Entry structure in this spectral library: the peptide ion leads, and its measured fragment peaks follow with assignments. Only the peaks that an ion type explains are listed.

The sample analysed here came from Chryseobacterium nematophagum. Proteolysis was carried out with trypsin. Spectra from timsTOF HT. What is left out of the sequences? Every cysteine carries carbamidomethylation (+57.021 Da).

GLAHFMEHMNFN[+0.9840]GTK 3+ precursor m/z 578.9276
379.213   5 b4
402.204   4 y4-18
420.203   4 y4
567.281   4 y5
658.289   7 b11^2+
670.276   4 y11-17^2+
681.315   7 y6
744.309   6 b13^2+
758.364   5 a7
782.833   8 y13^2+
786.362   16 b7
812.361   7 y7
923.424   3 b8
949.419   5 y8
1356.572   25 y11
1470.597   10 b13-17
1493.634   32 y12
1564.680   36 y13
1734.775   100 p
Reliability: highly likely, 95%

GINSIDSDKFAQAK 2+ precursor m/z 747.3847
285.155   2 b3
346.207   1 y3
354.179   2 b4-18
372.189   3 b4
417.247   1 y4
467.263   2 b5-18
561.799   1 y10^2+
564.315   3 y5
596.308   1 y11-18^2+
600.301   1 b6
692.410   4 y6
738.383   3 p-18^2+
894.468   6 y8
991.490   2 y9-18
1009.497   17 y9
1122.581   2 y10
1148.562   2 b11
1209.615   8 y11
1276.612   1 b12
1323.656   22 y12
1493.763   100 p
Reliability: almost certain, 99%

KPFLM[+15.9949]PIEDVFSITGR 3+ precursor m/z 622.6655
316.159   5 y3-17
333.185   11 y3
373.219   4 b3
446.278   11 y4
486.302   5 b4
505.251   5 int PFLM[+15.9949]
515.286   6 y5-18
533.306   78 y5
535.773   4 b9-17^2+
544.279   24 b9^2+
569.347   5 b5-64
605.347   4 a5
633.346   47 b5
663.357   5 y6-17
680.374   100 y6
730.397   10 b6
779.445   16 y7
815.482   11 a7
843.491   4 b7
894.465   27 y8
1005.496   4 y9-18
1023.508   26 y9
1087.552   16 b9
1186.617   28 b10
Reliability: almost certain, 99%